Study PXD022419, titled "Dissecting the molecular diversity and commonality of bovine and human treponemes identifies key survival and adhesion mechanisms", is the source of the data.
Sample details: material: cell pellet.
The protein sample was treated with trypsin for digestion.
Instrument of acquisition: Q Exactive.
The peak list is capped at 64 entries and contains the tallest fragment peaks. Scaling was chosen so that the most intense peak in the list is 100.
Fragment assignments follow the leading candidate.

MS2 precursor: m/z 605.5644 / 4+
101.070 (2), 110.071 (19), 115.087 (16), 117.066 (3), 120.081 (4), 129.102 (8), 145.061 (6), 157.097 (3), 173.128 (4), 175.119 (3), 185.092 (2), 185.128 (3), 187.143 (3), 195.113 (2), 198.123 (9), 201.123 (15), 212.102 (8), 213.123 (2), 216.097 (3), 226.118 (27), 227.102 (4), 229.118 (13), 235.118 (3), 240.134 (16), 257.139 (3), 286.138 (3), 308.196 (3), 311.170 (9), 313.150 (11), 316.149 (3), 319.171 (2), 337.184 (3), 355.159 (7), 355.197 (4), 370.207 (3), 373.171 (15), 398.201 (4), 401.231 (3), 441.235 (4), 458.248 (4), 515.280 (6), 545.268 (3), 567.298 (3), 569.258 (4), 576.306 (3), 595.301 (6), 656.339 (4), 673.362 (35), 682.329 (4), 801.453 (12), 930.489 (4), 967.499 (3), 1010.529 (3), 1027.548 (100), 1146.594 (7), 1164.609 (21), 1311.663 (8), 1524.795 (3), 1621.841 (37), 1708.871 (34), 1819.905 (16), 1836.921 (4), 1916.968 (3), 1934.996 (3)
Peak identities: 175.119 is y1 | 319.171 is y3 | 576.306 is y6 | 673.362 is y7 | 337.184 is y7++ | 801.453 is y8 | 401.231 is y8++ | 930.489 is y9 | 1027.548 is y10 | 1164.609 is y11 | 1311.663 is y12 | 656.339 is y12++ | 1524.795 is y14 | 1621.841 is y15 | 1708.871 is y16 | 1836.921 is y17 | 967.499 is y18++ | 145.061 is b2 | 373.171 is b4 | 1010.529 is y10-NH3 | 1146.594 is y11-H2O | 1819.905 is y17-NH3 | 1916.968 is y18-NH3 | 240.134 is b3-H2O | 355.159 is b4-H2O | 117.066 is a2 | 129.102 is int VG-CO | 157.097 is int VG | 173.128 is int SL-CO | 185.092 is int SP | 198.123 is int PQ-CO | 201.123 is int SL | 212.102 is int PN | 216.097 is int QS | 226.118 is int PQ | 227.102 is int PE | 229.118 is int LD | 235.118 is int HP | 311.170 is int PNV | 313.150 is int PQS | 316.149 is int SLD | 355.197 is int PEK | 398.201 is int SPNV | 595.301 is int PNVFH | 101.070 is immonium Q | 110.071 is immonium H | 120.081 is immonium F
Potential peptides:
#1 GSLDLPQSPNVFHPEKPSAVGSR	firm
Precursor mass error: -0.3 ppm | Cleavages seen: 16 of 22 | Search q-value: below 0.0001 | Source protein: Cytoplasmic filament protein A (HMPREF9195_01618, A0AA87TEN0) | Order taken from the database: G1-S2, L3-D4, N10-V11, S18-V20, G21-S22